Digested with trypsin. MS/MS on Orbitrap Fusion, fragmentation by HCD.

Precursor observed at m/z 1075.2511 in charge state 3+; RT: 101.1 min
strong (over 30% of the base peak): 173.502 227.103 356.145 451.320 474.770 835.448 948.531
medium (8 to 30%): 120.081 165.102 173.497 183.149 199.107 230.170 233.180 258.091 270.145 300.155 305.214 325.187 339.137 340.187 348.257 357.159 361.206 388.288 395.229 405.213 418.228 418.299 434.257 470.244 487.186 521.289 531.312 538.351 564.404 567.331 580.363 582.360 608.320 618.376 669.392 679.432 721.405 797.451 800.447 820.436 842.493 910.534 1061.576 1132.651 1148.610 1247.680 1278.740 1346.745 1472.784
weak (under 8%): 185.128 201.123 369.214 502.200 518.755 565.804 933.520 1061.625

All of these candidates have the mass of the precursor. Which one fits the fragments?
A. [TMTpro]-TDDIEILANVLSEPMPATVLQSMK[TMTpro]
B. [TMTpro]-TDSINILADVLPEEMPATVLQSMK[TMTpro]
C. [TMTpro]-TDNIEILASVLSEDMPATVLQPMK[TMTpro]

B, peptide [TMTpro]-TDSINILADVLPEEMPATVLQSMK[TMTpro].

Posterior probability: 99%
Marked peaks: 451.320 -> y1+, 582.360 -> y2+, 669.392 -> y3+, 797.451 -> y4+, 910.534 -> y5+, 1278.740 -> y9+, 521.289 -> b2+, 608.320 -> b3+, 721.405 -> b4+, 835.448 -> b5+, 948.531 -> b6+, 1061.625 -> b7+, 1132.651 -> b8+, 1247.680 -> b9+, 1346.745 -> b10+, 270.145 -> internal PAT, 300.155 -> internal LAD, 340.187 -> internal LPE, 356.145 -> internal PEE, 369.214 -> internal PATV, 487.186 -> internal PEEM, 305.214 -> cleaved tag